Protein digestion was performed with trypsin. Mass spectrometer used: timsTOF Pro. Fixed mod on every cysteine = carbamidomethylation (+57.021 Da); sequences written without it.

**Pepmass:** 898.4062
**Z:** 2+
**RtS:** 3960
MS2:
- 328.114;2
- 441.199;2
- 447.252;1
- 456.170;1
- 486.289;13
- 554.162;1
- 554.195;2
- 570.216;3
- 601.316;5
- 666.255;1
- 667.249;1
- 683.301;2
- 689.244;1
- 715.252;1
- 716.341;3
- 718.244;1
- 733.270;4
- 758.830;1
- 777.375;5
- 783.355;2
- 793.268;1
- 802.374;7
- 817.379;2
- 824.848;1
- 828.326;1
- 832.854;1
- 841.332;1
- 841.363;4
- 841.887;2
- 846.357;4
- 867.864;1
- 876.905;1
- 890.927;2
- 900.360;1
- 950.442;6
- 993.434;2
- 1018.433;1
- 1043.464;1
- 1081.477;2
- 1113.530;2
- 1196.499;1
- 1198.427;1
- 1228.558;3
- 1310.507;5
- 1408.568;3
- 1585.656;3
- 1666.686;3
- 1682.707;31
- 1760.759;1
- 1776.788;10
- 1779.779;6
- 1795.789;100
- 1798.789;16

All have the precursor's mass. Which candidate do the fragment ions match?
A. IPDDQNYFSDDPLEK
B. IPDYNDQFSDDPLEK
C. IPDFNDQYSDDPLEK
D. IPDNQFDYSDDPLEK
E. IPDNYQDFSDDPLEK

IPDDQNYFSDDPLEK, choice A.

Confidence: near certain, 99%
Annotated peaks:
328.114 int PDD
441.199 b4
456.170 int PDDQ
486.289 y4
570.216 int PDDQN
601.316 y5
683.301 b6
716.341 y6
733.270 int PDDQNY
832.854 y14-H2O(2+)
846.357 b7
950.442 y8
993.434 b8
1310.507 b11
1585.656 y13
1682.707 y14
1795.789 prec